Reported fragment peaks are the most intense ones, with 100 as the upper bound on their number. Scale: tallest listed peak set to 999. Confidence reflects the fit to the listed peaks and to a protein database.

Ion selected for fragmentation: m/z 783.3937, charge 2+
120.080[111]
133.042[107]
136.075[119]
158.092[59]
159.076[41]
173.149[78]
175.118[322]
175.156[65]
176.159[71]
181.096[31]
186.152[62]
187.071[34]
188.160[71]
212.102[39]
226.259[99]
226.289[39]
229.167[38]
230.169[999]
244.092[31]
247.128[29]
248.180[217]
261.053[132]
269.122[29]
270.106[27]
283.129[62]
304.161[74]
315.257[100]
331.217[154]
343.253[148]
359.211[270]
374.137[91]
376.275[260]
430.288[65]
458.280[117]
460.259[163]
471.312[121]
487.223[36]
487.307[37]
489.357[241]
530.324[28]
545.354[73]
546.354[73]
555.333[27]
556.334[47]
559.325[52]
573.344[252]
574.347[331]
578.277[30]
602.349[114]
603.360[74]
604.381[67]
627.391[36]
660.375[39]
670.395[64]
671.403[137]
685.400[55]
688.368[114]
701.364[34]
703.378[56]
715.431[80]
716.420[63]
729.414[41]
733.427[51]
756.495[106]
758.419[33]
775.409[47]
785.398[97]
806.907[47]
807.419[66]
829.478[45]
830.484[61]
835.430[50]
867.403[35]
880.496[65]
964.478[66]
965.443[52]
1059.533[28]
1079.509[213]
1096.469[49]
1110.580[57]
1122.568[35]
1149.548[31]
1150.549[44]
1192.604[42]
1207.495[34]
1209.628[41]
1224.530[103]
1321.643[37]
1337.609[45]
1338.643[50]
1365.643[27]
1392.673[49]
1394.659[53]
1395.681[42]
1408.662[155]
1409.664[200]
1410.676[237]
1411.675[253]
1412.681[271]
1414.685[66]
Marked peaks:
mz,ion
175.12,y1+
304.16,y2+
343.25,b1+
471.31,b2+
602.35,b3+
715.43,b4+
829.48,b5+
1149.55,b7+
158.09,y1-NH3+
315.26,a1+
133.04,Imm-C(cam)
230.17,tag ion
1150.55,b7+ isotope
Sequences that fit:
* [TMT6plex]-LQMLNC[Carbamidomethyl]C[Carbamidomethyl]IER [90%]
Mods: a TMT 6/10/11-plex tag on the N-terminus, carbamidomethylation on C6 and carbamidomethylation on C7
Monoisotopic mass: 1564.7727 Da
Precursor mass error: +0.1 ppm
Explained intensity: 23%
Bond coverage: 8 of 9
Taxon: Homo sapiens
Measured neutral mass: 1564.773 Da

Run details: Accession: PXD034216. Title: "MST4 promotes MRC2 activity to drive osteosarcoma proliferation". Sample from Homo sapiens. The study examines how the kinase MST4 drives osteosarcoma cell proliferation. SaOS-2 osteosarcoma cells overexpressing MST4 were compared with empty-vector control cells (three dish replicates each) by TMT-labelled quantitative proteomics, with follow-up PRM validation and siRNA knockdown of candidate proteins. The sample: strain: SaOS-2; material: osteosarcoma cells; tmt mix: MST4 overexpression and empty vector control, three replicates each. Protease for the digest: trypsin. Recorded with HCD fragmentation (instrument: Orbitrap Fusion).